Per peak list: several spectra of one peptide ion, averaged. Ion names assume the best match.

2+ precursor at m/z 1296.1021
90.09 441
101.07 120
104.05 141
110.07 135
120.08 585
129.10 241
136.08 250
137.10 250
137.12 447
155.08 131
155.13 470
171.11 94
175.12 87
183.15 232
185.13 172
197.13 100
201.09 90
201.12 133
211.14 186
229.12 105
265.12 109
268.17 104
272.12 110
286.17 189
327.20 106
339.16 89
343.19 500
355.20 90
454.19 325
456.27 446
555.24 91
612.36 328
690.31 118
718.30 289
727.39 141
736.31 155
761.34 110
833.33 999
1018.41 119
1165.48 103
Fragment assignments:
690.31  b6-H2O
104.05  imm(M)
120.08  imm(F)
136.08  imm(Y)
Top hit: DRGDTYN[Deamidated]GQ[Deamidated]FFTSGPLIDGVLGMK[Deamidated] (tentative, 55%); AEIEGEIGDSHMGLAARMMSQAMR (doubtful, 10%)

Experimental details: The sample derives from Escherichia coli. Peptides were fragmented with HCD.